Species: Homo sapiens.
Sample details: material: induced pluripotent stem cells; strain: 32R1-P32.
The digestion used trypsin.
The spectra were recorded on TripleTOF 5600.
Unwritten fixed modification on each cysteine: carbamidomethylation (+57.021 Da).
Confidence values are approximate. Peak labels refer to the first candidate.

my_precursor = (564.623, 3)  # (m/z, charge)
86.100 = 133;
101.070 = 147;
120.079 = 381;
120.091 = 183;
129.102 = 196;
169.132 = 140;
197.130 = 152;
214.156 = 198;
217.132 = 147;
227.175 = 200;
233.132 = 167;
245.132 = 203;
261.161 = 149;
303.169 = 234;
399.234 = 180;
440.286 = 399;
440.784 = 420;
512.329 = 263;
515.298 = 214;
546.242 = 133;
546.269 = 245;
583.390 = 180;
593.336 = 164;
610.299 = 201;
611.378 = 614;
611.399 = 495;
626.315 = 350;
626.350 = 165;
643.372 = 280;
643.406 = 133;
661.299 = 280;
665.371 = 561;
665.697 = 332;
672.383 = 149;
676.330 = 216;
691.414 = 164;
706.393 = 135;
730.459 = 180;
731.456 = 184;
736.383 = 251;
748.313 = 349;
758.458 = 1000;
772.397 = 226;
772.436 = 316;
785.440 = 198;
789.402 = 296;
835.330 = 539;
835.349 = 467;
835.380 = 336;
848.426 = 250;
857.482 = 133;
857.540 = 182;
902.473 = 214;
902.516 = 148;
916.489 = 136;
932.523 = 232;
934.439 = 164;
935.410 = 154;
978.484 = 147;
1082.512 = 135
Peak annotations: 546.269 (y4+), 661.299 (y5+), 748.313 (y6+), 835.349 (y7+), 934.439 (y8+), 399.234 (b3+), 512.329 (b4+), 611.378 (b5+), 758.458 (b6+), 857.540 (b7+), 101.070 (Imm-Q), 120.079 (Imm-F)
Sequence: RLEIVFVSSDQDQR
P(correct): 0.99
Chemical formula: C72H118N22O25
Theoretical neutral mass: 1690.8638 Da
Protein's organism: Homo sapiens
Neutral mass: 1690.847 Da
Order taken from the database: R1-E3, Q11-R14